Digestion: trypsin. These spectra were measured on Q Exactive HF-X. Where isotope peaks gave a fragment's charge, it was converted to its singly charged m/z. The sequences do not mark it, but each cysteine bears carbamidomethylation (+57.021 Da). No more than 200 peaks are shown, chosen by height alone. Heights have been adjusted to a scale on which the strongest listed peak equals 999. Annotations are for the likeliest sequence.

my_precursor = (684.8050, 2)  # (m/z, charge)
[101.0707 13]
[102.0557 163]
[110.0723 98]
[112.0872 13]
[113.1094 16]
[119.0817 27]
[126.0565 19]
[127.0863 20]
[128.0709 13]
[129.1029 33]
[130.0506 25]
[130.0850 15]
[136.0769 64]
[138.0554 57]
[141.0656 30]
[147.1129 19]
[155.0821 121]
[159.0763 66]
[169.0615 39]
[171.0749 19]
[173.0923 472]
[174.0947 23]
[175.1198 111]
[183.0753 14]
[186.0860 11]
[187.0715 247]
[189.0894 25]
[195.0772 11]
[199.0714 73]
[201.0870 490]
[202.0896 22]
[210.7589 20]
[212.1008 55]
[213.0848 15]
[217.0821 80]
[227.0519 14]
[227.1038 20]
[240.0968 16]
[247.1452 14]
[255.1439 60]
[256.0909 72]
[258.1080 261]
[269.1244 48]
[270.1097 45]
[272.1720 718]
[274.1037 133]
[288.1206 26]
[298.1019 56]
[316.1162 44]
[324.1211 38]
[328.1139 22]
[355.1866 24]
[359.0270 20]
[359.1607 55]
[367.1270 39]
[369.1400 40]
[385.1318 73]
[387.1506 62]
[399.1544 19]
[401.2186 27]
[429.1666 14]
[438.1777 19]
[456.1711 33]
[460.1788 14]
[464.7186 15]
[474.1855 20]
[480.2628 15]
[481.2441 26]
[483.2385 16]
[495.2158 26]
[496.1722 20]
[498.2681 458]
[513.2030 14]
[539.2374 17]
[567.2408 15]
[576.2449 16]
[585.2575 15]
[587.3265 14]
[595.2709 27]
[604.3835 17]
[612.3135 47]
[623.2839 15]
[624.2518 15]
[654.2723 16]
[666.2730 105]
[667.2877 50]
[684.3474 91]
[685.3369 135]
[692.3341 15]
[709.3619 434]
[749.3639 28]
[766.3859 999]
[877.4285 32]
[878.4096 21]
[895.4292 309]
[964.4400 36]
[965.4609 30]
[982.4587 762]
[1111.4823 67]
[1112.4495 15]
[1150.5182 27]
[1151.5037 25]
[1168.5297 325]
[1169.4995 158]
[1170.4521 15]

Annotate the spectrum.
175.12 [y1 +R] | 272.17 [y2 +P] | 401.22 [y3 +E] | 498.27 [y4 +P] | 612.31 [y5 +N] | 709.36 [y6 +P] | 355.19 [y6^2] | 766.39 [y7 +G] | 895.43 [y8 +E] | 982.46 [y9 +S] | 1168.53 [y11 +GE] | 201.09 [b2 +AE] | 258.11 [b3 +G] | 387.15 [b4 +E] | 474.19 [b5 +S] | 255.14 [y2-NH3] | 480.26 [y4-H2O] | 481.24 [y4-NH3] | 692.33 [y6-NH3] | 749.36 [y7-NH3] | 877.43 [y8-H2O] | 878.41 [y8-NH3] | 964.44 [y9-H2O] | 1150.52 [y11-H2O] | 1151.50 [y11-NH3] | 576.24 [y11-NH3^2] | 183.08 [b2-H2O] | 240.10 [b3-H2O] | 369.14 [b4-H2O] | 456.17 [b5-H2O] | 173.09 [a2] | 127.09 [int. GP-CO] | 155.08 [int. GP] | 159.08 [int. EG-CO] | 169.06 [int. EG-H2O] | 187.07 [int. EG] | 189.09 [int. ES-CO] | 199.07 [int. ES-H2O] | 217.08 [int. ES] | 227.10 [int. PE] | 256.09 [int. GES-H2O] | 269.12 [int. GPN] | 274.10 [int. GES] | 298.10 [int. EGE-H2O] | 316.12 [int. EGE] | 102.06 [immonium E] | 112.09 [immonium R-NH3] | 174.09 [a2 13C] | 202.09 [b2 13C]

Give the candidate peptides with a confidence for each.
AEGESEGPNPEPR, secure

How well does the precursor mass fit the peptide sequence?
The calculated m/z equals 684.8049; accordingly, the error equals +0.1 ppm.

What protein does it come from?
Serine and arginine rich splicing factor 4 (Srsf4, G3V798), residues 423 to 435.